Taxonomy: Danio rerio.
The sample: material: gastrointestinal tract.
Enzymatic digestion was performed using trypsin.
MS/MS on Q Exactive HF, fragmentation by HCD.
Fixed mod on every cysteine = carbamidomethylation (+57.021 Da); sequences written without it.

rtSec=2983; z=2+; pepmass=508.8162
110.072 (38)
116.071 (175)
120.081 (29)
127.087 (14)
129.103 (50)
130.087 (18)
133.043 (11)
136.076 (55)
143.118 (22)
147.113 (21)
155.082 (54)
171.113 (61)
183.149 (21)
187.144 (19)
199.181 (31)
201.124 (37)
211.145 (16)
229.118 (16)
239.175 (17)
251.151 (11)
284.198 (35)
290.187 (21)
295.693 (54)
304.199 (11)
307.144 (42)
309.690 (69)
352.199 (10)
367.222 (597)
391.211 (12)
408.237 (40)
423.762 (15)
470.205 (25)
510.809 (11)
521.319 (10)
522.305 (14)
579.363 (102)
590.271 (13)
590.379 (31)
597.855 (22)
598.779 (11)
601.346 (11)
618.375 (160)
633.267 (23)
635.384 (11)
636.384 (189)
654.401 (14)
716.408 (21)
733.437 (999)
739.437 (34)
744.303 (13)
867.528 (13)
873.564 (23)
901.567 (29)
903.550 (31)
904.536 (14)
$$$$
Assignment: LGIPGPRPLP
Certainty: very strong, 99%
Intensity explained: 76%
Cleavages seen: 6 of 9
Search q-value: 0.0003
Organism: Danio rerio
Neutral mass: 1015.618 Da
Specificity: one end was not made by the enzyme
Matched peaks:
  116.07 y1
  579.36 y5
  290.19 y5 2+
  636.38 y6
  733.44 y7
  367.22 y7 2+
  423.76 y8 2+
  903.55 y9
  171.11 b2
  284.20 b3
  901.57 b9
  211.15 y2-H2O
  716.41 y7-NH3
  143.12 a2
  873.56 a9
  127.09 internal PG-CO
  155.08 internal PG
  408.24 internal PGPR
  618.38 internal PGPRPL